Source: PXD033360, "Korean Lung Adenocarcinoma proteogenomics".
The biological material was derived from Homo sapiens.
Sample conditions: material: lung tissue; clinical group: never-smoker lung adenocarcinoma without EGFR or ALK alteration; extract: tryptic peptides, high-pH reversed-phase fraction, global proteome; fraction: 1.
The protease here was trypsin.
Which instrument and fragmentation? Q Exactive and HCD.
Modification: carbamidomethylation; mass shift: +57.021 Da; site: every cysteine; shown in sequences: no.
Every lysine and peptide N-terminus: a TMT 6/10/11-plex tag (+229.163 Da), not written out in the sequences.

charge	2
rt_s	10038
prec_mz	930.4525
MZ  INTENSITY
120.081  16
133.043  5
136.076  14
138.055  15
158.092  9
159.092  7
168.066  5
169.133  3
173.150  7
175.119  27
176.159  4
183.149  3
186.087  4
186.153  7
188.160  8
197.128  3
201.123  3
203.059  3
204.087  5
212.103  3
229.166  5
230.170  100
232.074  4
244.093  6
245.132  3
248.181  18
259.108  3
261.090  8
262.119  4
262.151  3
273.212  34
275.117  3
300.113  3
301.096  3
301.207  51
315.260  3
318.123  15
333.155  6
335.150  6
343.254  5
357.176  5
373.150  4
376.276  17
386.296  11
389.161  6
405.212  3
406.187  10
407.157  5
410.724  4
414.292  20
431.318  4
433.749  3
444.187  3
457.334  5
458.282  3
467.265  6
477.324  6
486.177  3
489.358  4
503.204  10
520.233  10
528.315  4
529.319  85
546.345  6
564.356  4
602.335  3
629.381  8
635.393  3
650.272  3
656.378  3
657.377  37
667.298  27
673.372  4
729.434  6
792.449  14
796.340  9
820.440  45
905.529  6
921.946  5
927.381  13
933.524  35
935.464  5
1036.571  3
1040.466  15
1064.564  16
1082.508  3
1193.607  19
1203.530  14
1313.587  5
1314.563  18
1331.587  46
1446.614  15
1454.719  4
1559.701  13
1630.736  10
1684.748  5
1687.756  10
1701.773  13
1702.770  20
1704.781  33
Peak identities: {"120.081": "imm(F)", "133.043": "imm(C(cam))", "136.076": "imm(Y)", "158.092": "y1-NH3", "175.119": "y1", "186.087": "int(NA)", "230.170": "whole tag", "232.074": "int(AC)", "244.093": "int(DQ)", "245.132": "int(LM)", "261.090": "int(ME)", "262.119": "int(FN)", "273.212": "a1", "301.207": "b1", "318.123": "y2-NH3", "333.155": "int(FNA)", "335.150": "y2", "357.176": "int(LDQ)", "386.296": "a2", "389.161": "y3-NH3", "405.212": "int(QYL)", "406.187": "y3", "407.157": "int(DQY)", "414.292": "b2", "503.204": "y4-NH3", "520.233": "y4", "529.319": "b3", "629.381": "a4", "650.272": "y5-NH3", "657.377": "b4", "667.298": "y5", "792.449": "a5", "796.340": "y6", "820.440": "b5", "905.529": "a6", "921.946": "precursor-NH3^2+", "927.381": "y7", "933.524": "b6", "1036.571": "a7", "1040.466": "y8", "1064.564": "b7", "1193.607": "b8", "1203.530": "y9", "1313.587": "y10-H2O", "1314.563": "y10-NH3", "1331.587": "y10", "1446.614": "y11", "1454.719": "b10", "1559.701": "y12"}
Ranked matches:
* ALDQYLMEFNACR [confident, 99%]
Modifications: only the fixed ones
Theoretical neutral mass: 1858.8909 Da
Intensity explained: 73%
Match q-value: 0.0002
Protein match: Complement component C8 alpha chain (C8A, P07357)
Stretches of unproven order: none